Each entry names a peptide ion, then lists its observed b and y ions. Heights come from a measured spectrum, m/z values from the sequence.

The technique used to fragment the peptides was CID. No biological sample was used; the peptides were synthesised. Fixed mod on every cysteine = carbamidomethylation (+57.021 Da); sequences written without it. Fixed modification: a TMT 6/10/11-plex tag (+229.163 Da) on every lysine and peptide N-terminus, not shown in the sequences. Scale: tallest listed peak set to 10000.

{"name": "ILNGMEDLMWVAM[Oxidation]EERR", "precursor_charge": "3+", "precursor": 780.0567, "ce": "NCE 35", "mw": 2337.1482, "msms": [[331.2201,2500,"y2+"],[668.8287,7500,"y10++"],[726.3421,5000,"y11++"],[736.3406,2500,"y5+"],[758.4432,5000,"b5+"],[998.4579,5000,"y16++"],[1002.5128,10000,"b7+"],[1082.5255,5000,"b16++"],[1092.5255,5000,"y8+"],[1115.5968,2500,"b8+"],[1246.6373,5000,"b9+"]]}

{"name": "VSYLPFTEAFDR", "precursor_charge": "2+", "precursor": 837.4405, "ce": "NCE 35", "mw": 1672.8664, "msms": [[329.2386,2600,"b1+"],[416.2707,2000,"b2+"],[437.2143,200,"y3+"],[491.7351,400,"y8++"],[508.2514,3501,"y4+"],[579.3340,5200,"b3+"],[637.2940,300,"y5+"],[692.4180,10000,"b4+"],[738.3417,500,"y6+"],[789.4708,200,"b5+"],[885.4101,300,"y7+"],[936.5392,1100,"b6+"],[982.4629,8599,"y8+"],[1037.5869,500,"b7+"],[1095.5470,2300,"y9+"],[1166.6295,2100,"b8+"],[1237.6666,800,"b9+"],[1258.6102,1600,"y10+"],[1345.6423,5498,"y11+"],[1384.7350,400,"b10+"],[1499.7620,3799,"b11+"]]}

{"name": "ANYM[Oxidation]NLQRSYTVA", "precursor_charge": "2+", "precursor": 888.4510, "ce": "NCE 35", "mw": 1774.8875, "msms": [[301.2073,500,"b1+"],[415.2502,800,"b2+"],[540.2664,100,"y5+"],[578.3136,800,"b3+"],[618.8215,900,"b8++"],[662.3375,900,"b9++"],[696.3675,1000,"y6+"],[725.3490,600,"b4+"],[738.3510,100,"y12++"],[743.8691,3401,"b10++"],[794.3930,6899,"b11++"],[824.4261,1100,"y7+"],[839.3919,1000,"b5+"],[843.9272,10000,"b12++"],[937.5101,400,"y8+"],[952.4760,700,"b6+"],[1051.5531,700,"y9+"],[1080.5345,700,"b7+"],[1198.5885,400,"y10+"],[1236.6356,100,"b8+"],[1323.6677,100,"b9+"],[1361.6519,400,"y11+"],[1475.6947,600,"y12+"],[1486.7310,200,"b10+"]]}

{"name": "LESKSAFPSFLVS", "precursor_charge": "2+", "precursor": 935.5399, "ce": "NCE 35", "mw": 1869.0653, "msms": [[343.2543,200,"b1+"],[472.2969,300,"b2+"],[537.8316,500,"b6++"],[559.3289,200,"b3+"],[611.3658,2400,"b7++"],[649.3555,500,"y6+"],[659.8922,300,"b8++"],[699.8951,100,"y11++"],[703.4082,1100,"b9++"],[764.4164,400,"y12++"],[776.9424,4299,"b10++"],[796.4240,500,"y7+"],[833.4844,10000,"b11++"],[867.4611,300,"y8+"],[883.0187,9600,"b12++"],[916.5868,300,"b4+"],[1003.6188,200,"b5+"],[1074.6559,700,"b6+"],[1221.7244,2000,"b7+"],[1398.7831,200,"y11+"],[1405.8091,100,"b9+"],[1527.8257,100,"y12+"]]}